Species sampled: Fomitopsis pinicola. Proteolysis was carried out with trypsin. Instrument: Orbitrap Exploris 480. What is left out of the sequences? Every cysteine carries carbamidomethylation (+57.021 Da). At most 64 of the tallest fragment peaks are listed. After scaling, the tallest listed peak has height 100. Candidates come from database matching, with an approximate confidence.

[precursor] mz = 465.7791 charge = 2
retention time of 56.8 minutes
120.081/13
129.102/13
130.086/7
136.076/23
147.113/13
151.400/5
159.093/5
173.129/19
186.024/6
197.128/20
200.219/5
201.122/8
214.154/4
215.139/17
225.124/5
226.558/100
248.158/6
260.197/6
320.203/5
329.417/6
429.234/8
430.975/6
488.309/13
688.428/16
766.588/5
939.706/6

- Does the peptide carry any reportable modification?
  Nope.

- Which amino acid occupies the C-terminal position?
  Lysine, i.e. K.

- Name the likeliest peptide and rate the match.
  1. EITVDLIK (98%)

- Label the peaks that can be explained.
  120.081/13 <unassigned>
129.102/13 <y1-H2O>
130.086/7 <y1-NH3>
136.076/23 <unassigned>
147.113/13 <y1>
151.400/5 <unassigned>
159.093/5 <unassigned>
173.129/19 <unassigned>
186.024/6 <unassigned>
197.128/20 <unassigned>
200.219/5 <unassigned>
201.122/8 <unassigned>
214.154/4 <unassigned>
215.139/17 <a2>
225.124/5 <b2-H2O>
226.558/100 <unassigned>
248.158/6 <unassigned>
260.197/6 <y2>
320.203/5 <unassigned>
329.417/6 <unassigned>
429.234/8 <int(ITVD)>
430.975/6 <unassigned>
488.309/13 <y4>
688.428/16 <y6>
766.588/5 <unassigned>
939.706/6 <unassigned>

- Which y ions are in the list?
  y1, y2, y4 and y6.

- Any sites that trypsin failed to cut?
  No.

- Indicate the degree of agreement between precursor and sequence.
  Expected m/z 465.7790; deviation +0.3 ppm.